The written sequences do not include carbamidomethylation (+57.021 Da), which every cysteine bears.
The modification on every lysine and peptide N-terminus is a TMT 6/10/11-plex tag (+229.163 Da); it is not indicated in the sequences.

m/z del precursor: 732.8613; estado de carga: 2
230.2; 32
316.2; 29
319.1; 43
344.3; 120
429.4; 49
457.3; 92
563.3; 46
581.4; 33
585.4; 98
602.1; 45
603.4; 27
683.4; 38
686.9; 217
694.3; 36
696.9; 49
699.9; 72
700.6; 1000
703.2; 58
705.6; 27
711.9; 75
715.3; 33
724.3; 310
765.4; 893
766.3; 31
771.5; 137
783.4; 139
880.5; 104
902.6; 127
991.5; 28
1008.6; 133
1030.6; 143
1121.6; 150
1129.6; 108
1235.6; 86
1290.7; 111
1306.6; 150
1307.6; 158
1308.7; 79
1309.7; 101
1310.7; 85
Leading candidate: NLQDAMQ[+0.9840]VCR
Chance of being right: 90%
Modifications: deamidation on Q7
Elemental formula: C56[13C]4H102N17[15N]O20S2
Theoretical neutral mass: 1463.7064 Da
Mass error: +1.1 ppm
Taxon: Homo sapiens
Identified fragments: 316.2 a1; 344.3 b1; 429.4 a2; 457.3 b2; 563.3 y4; 585.4 b3; 683.4 b4-NH3; 694.3 y5; 700.6 b4; 724.3 precursor-H2O^2+; 765.4 y6; 766.3 y6 isotope; 771.5 b5; 880.5 y7; 902.6 b6; 991.5 y8-NH3; 1008.6 y8; 1121.6 y9; 1290.7 b9

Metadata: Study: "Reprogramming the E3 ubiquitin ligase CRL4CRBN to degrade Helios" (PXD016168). The sample under study is from Homo sapiens. Sample conditions: run type: fraction series; strain: Jurkat; material: cells; health: T-cell acute lymphoblastic leukemia cell line; time: 4 hours; tmt channels: vehicle (DMSO) x3, ALV1 1 µM, ALV2 1 µM; fraction: 12. Digestion was done with trypsin. Fragmentation: CID; instrument: Orbitrap Fusion Lumos. Fragments were measured at unit resolution, so match them within 0.5 m/z.